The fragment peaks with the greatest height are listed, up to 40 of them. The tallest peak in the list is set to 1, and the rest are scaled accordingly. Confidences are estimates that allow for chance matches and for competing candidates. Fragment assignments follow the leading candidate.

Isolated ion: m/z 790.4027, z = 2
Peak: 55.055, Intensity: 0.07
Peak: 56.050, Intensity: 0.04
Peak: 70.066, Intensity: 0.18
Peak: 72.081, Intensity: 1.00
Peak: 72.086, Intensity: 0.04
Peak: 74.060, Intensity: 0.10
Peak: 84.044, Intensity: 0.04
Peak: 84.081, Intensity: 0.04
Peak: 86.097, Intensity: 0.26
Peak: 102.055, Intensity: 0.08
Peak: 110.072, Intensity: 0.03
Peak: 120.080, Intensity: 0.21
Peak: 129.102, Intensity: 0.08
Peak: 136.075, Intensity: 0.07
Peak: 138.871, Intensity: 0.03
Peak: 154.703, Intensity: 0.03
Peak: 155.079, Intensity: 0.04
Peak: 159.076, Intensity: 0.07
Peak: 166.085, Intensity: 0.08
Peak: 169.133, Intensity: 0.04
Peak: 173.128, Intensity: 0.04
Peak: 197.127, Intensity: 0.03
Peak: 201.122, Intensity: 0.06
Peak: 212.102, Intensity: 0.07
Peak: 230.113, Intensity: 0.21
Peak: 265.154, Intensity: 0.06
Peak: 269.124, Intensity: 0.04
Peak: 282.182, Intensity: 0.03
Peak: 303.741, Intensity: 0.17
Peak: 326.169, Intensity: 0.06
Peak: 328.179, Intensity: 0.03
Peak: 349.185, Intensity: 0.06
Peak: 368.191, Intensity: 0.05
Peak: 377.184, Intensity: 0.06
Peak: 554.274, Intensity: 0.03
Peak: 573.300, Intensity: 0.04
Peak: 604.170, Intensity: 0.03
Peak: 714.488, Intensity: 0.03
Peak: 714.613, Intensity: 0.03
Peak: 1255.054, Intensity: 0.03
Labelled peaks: 70.066 imm. P | 72.081 imm. V | 74.060 a1 | 84.044 imm. E-H2O | 102.055 imm. E | 120.080 imm. F | 159.076 b2 | 166.085 y1 | 169.133 internal PV-CO | 173.128 internal TV-CO | 197.127 internal PV | 201.122 internal TV | 212.102 b3-H2O | 230.113 b3 | 265.154 y2 | 326.169 internal PVE | 349.185 a4 | 377.184 b4 | 573.300 b6
Putative IDs: {"TGAFPVEVEVGGATVF": "moderate, 80%"}

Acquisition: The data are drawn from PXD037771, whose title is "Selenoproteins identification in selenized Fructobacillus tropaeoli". Sample: Fructobacillus tropaeoli. The study examines how the lactic acid bacterium Fructobacillus tropaeoli CRL 2034 makes selenoproteins. Cells were grown with 0 or 5 ppm selenium, and their cell-free extracts were separated by size-exclusion chromatography with selenium detection by ICP-MS. The main selenium peak was then digested and analysed by shotgun proteomics. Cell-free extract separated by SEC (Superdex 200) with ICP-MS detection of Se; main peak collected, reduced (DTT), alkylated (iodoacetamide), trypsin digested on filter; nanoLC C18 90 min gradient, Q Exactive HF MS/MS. Experimental condition: strain: CRL 2034; material: cell-free extract; medium: MRSf; time: 24 h growth; extract: size-exclusion chromatography selenium peak fraction, trypsin digest. Digested with trypsin. Precursors were fragmented using HCD; instrument: Q Exactive HF.